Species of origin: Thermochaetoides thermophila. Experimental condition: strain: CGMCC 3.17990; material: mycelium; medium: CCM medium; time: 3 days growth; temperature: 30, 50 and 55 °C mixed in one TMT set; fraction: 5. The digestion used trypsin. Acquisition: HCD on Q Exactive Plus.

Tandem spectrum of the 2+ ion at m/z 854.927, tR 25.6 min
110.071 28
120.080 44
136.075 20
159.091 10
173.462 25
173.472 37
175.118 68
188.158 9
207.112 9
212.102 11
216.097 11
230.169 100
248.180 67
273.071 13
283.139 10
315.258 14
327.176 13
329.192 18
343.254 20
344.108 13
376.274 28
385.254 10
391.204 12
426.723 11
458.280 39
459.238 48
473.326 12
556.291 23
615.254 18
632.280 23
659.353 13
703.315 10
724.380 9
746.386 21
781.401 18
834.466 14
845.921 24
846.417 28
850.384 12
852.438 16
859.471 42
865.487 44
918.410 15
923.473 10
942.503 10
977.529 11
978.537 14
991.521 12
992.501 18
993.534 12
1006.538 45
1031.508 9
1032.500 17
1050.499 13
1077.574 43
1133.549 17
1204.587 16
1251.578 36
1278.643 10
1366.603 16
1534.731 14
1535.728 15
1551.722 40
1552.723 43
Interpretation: (tmt)-LDSNSLFAPNMDR
How sure: high, 99%
Mods: a TMT 6/10/11-plex tag on the N-terminus
Chemical formula: C70[13C]4H118N19[15N]O24S
Theoretical neutral mass: 1707.8453 Da
Explained intensity: 48%
Cleavages seen: 8 of 12
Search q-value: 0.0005
Taxon: Chaetomium thermophilum
Residues whose order the peaks leave open: S3-N4, P9-D12
Annotation: 175.118 y1, 632.280 y5, 703.315 y6, 850.384 y7, 1050.499 y9, 1251.578 y11, 1366.603 y12, 343.254 b1, 458.280 b2, 659.353 b4, 746.386 b5, 859.471 b6, 1006.538 b7, 1077.574 b8, 1534.731 b12, 615.254 y5-NH3, 1032.500 y9-H2O, 315.258 a1, 978.537 a7, 845.921 precursor-H2O++, 846.417 precursor-NH3++, 283.139 internal APN, 120.080 imm(F), 230.169 intact tag, 1535.728 b12 isotope